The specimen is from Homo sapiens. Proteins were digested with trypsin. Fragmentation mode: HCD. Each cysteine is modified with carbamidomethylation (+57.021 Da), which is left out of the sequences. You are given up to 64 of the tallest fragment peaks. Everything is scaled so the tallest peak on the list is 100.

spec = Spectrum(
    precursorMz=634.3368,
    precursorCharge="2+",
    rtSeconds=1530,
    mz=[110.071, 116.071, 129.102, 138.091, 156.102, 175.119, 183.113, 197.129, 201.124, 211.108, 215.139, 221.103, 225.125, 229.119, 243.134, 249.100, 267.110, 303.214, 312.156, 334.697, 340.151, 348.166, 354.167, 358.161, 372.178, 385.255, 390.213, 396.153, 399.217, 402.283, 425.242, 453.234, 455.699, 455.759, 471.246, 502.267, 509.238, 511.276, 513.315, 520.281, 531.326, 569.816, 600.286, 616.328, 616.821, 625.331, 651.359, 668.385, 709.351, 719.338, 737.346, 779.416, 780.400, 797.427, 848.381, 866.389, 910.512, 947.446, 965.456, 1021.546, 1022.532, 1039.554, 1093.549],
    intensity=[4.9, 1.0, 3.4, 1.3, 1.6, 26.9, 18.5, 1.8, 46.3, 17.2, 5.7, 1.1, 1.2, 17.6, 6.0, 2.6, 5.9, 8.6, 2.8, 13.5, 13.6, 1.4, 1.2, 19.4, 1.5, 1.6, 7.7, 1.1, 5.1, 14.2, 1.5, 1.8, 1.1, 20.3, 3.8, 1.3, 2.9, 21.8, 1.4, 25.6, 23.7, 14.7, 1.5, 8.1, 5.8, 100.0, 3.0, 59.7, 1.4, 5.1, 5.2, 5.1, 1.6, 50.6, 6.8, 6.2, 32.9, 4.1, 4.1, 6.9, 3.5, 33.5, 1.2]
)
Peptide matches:
* EVELEHEVKR [almost certain]
PTMs: none
Elemental formula: C54H90N16O19
Matched intensity: 93%
Backbone bonds with an ion: 9 of 9
Taxon: Homo sapiens
Residues the ladder does not order: none
Explained peaks: 110.071 -> immonium H | 175.119 -> y1+ | 201.124 -> a2+ | 211.108 -> b2-H2O+ | 215.139 -> internal EL-CO | 225.125 -> internal EL-H2O | 229.119 -> b2+ | 243.134 -> internal EL | 249.100 -> internal EH-H2O | 267.110 -> internal EH | 303.214 -> y2+ | 334.697 -> y5++ | 340.151 -> b3-H2O+ | 354.167 -> internal ELE-H2O | 358.161 -> b3+ | 372.178 -> internal ELE | 385.255 -> y3-NH3+ | 390.213 -> y6-H2O++ | 396.153 -> internal EHE | 399.217 -> y6++ | 402.283 -> y3+ | 453.234 -> b4-H2O+ | 455.759 -> y7++ | 471.246 -> b4+ | 509.238 -> internal ELEH | 511.276 -> y8-H2O++ | 513.315 -> y4-H2O+ | 520.281 -> y8++ | 531.326 -> y4+ | 569.816 -> y9++ | 600.286 -> b5+ | 625.331 -> parent-H2O++ | 651.359 -> y5-NH3+ | 668.385 -> y5+ | 709.351 -> a6+ | 719.338 -> b6-H2O+ | 737.346 -> b6+ | 779.416 -> y6-H2O+ | 780.400 -> y6-NH3+ | 797.427 -> y6+ | 848.381 -> b7-H2O+ | 866.389 -> b7+ | 910.512 -> y7+ | 947.446 -> b8-H2O+ | 965.456 -> b8+ | 1021.546 -> y8-H2O+ | 1022.532 -> y8-NH3+ | 1039.554 -> y8+ | 1093.549 -> b9+